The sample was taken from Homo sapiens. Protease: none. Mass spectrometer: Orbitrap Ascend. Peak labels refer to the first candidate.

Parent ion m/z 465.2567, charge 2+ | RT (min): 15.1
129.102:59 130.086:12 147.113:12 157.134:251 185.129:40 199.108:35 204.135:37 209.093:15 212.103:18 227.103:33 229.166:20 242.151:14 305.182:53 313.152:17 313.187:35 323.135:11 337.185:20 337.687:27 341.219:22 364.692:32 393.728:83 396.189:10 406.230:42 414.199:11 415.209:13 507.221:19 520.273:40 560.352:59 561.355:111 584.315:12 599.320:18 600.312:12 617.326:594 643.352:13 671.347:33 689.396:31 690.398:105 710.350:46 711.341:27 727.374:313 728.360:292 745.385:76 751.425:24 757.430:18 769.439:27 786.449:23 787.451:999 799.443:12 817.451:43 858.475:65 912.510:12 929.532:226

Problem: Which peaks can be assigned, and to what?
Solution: 147.113 [y1], 204.135 [y2], 305.182 [y3], 406.230 [y4], 520.273 [y5], 617.326 [y6], 745.385 [y7], 858.475 [y8], 185.129 [b2], 313.187 [b3], 129.102 [y1-H2O], 130.086 [y1-NH3], 599.320 [y6-H2O], 727.374 [y7-H2O], 728.360 [y7-NH3], 157.134 [a2], 212.103 [internal PN], 242.151 [internal IQ], 313.152 [internal PNT], 414.199 [internal PNTT]

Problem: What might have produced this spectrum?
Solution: AIQPNTTGK
Reliability: very strong
Also possible: none found

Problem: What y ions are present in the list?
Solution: y1, y2, y3, y4, y5, y6, y7 and y8.